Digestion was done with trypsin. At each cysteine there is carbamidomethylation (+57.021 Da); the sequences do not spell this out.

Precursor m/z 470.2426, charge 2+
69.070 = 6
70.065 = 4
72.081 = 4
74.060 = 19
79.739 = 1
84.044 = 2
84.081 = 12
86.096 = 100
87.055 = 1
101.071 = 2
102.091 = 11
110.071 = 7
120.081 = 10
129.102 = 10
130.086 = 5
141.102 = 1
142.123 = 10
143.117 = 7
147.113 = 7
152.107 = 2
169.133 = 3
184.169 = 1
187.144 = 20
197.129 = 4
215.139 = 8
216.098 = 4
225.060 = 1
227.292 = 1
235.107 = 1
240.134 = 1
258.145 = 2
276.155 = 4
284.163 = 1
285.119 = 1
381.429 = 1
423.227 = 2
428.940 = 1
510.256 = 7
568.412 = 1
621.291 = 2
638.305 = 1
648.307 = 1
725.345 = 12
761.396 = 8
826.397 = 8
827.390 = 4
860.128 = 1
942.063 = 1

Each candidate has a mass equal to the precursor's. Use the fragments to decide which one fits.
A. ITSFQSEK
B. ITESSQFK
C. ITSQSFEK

C, sequence ITSQSFEK. b and y ions matched in the spectrum: 6 for A, 4 for B and 8 for C.

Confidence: confident, 99%
Explained peaks:
mz,ion
86.096,immonium L/I
187.144,a2
74.060,immonium T
725.345,y6
84.081,immonium K-NH3
129.102,y1-H2O
120.081,immonium F
215.139,b2
826.397,y7
147.113,y1
510.256,y4
130.086,y1-NH3
276.155,y2
216.098,internal-SQ
197.129,b2-H2O
101.071,immonium Q
423.227,y3
258.145,y2-H2O
84.044,immonium E-H2O
621.291,y5-NH3
235.107,internal-SF
638.305,y5
284.163,b3-H2O